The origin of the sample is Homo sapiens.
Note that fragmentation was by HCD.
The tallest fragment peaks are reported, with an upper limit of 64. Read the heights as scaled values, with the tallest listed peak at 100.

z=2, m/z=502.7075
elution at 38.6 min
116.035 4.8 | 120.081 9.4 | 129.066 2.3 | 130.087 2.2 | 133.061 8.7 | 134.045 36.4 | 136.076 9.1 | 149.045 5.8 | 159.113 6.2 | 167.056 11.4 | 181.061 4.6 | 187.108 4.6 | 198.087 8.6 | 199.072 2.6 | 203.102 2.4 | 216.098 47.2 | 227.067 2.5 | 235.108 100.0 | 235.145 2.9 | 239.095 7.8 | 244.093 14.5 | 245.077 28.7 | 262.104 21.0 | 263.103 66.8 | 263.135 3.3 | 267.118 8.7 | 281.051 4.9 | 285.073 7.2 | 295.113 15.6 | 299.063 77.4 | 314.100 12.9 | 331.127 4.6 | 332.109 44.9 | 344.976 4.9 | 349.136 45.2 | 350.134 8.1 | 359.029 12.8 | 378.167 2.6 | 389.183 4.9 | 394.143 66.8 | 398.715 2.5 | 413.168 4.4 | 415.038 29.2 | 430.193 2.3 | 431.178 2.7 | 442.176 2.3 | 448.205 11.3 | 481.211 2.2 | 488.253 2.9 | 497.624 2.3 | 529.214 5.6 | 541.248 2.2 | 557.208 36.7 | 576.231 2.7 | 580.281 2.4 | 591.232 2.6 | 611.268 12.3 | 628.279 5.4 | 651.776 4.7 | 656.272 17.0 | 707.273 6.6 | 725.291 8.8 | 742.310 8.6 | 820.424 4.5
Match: DFMYVSQD
Est. probability: 0.99
Alternatives: nothing close
Modifications: none; Calculated mass: 1003.3957 Da; Error: +4.7 ppm; Cleavages seen: 6 of 7; Protein match: Trifunctional enzyme subunit beta, mitochondrial (HADHB, P55084); Protein's organism: Homo sapiens
Identified fragments: y1-H2O = 116.035; imm(F) = 120.081; y1 = 134.045; imm(Y) = 136.076; internal-VS-CO = 159.113; internal-VS = 187.108; internal-SQ-H2O = 198.087; internal-SQ = 216.098; a2 = 235.108; y2-H2O = 244.093; y2-NH3 = 245.077; y2 = 262.104; b2 = 263.103; internal-MY-CO = 267.118; internal-MY = 295.113; y3-H2O = 331.127; y3-NH3 = 332.109; y3 = 349.136; b3 = 394.143; y4-H2O = 430.193; y4-NH3 = 431.178; y4 = 448.205; internal-MYVS = 481.211; a4 = 529.214; internal-FMYV = 541.248; b4 = 557.208; y5 = 611.268; a5 = 628.279; b5 = 656.272; b6-H2O = 725.291; y6 = 742.310